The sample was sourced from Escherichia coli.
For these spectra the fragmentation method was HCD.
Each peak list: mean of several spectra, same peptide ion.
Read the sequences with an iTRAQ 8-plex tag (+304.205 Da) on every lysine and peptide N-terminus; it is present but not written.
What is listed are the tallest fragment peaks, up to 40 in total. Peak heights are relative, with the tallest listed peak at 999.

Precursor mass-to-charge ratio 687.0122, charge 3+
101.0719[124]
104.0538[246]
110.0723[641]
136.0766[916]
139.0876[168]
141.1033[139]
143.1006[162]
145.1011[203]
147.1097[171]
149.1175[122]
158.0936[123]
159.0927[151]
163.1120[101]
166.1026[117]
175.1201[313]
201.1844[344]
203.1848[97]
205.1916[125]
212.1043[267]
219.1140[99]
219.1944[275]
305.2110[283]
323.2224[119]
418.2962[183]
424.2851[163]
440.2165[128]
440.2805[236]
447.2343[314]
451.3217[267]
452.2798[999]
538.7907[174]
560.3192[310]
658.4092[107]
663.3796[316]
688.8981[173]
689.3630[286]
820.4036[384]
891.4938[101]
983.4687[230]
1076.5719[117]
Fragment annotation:
ion	m/z
y1	175.1201
y4	447.2343
y5	560.3192
y6	689.3630
y7	820.4036
y8	983.4687
b1	452.2798
b3	663.3796
b5	891.4938
b7	1076.5719
y1-NH3	158.0936
a1	424.2851
PN internal	212.1043
PNID internal	440.2165
imm M	104.0538
imm Y	136.0766
cleaved tag	305.2110
Peptide candidates:
#1 FPNIDNAYMELGTNR | almost certain
Modifications: only the fixed ones
Calculated monoisotopic mass: 2058.0147 Da
Matched intensity: 56%
From protein: Glutamine-binding periplasmic protein (glnH, P0AEQ3)
Location: 158-172
Taxon: Escherichia coli